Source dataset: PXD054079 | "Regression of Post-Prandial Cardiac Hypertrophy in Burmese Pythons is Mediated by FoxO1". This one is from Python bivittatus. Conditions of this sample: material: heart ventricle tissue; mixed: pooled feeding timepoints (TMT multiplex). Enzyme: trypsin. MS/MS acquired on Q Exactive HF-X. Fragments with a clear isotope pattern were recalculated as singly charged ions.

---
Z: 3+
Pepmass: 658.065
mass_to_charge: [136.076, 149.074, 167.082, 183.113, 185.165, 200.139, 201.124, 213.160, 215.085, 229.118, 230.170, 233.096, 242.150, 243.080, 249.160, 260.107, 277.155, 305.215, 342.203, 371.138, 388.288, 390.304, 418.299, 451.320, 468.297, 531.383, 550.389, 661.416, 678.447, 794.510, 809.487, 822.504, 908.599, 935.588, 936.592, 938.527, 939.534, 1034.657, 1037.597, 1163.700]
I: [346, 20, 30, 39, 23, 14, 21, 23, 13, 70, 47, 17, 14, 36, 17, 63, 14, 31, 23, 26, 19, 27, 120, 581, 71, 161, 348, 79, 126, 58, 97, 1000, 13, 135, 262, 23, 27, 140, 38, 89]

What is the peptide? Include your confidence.
(+304.21)-ILQYIVEMQVK(+304.21)
Estimated confidence: very strong

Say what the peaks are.
136.076 Imm-Y, 185.165 int IV-CO, 201.124 int VE-CO, 213.160 int IV, 229.118 int VE, 242.150 int LQ, 249.160 int YI-CO, 260.107 int MQ, 277.155 int YI, 305.215 intact tag, 342.203 int IVE, 390.304 a1+, 418.299 b1+, 451.320 y1+, 531.383 b2+, 550.389 y2+, 661.416 y3-NH3+, 678.447 y3+, 794.510 a4+, 809.487 y4+, 822.504 b4+, 935.588 b5+, 938.527 y5+, 939.534 y5+ isotope, 1034.657 b6+, 1037.597 y6+, 1163.700 b7+

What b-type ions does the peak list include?
b1, b2, b4, b5, b6 and b7.